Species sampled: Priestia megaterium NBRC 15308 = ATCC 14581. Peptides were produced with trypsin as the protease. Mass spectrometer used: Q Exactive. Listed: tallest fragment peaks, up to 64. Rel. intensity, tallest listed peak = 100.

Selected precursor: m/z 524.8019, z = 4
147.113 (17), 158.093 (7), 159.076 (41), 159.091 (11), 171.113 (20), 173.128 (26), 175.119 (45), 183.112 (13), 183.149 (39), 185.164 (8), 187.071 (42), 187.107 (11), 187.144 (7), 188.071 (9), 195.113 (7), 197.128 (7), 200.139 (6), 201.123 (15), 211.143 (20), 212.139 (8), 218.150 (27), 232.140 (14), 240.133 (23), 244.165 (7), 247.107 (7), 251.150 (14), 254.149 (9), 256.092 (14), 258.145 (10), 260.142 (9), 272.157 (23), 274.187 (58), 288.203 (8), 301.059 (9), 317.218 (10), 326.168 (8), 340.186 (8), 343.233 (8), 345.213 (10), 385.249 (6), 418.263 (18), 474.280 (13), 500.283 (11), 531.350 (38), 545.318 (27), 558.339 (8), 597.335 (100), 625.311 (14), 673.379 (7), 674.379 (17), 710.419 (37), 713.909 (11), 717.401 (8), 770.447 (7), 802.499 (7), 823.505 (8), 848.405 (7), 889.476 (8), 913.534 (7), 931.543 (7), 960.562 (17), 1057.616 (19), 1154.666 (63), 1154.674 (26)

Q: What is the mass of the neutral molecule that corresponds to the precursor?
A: Taking the proton mass 1.00728 off the m/z and then multiplying by 4 gives 2095.178 Da.

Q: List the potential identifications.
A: GEVTGIIGSKPPHILPPEVR
Match probability: 99%

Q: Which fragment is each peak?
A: y1-NH3 = 158.093; a2 = 159.076; int VT-CO = 173.128; y1 = 175.119; int VT-H2O = 183.112; int LP-CO = 183.149; b2 = 187.071; int PP = 195.113; int VT = 201.123; int LP = 211.143; int HI = 251.150; a3 = 258.145; y2 = 274.187; y4 = 500.283; int PPHIL = 558.339; y5 = 597.335; y6 = 710.419; y13++ = 713.909; y14++ = 770.447; y7 = 823.505; y8 = 960.562; y9 = 1057.616; y10 = 1154.666
Probably mixed in: AVMKPIEGTILTVAK, charge 3, m/z 524.31; its peaks: y1 = 147.113; b2 = 171.113; y2 = 218.150; y3 = 317.218; y4 = 418.263; y5 = 531.350; y8 = 802.499; y9 = 931.543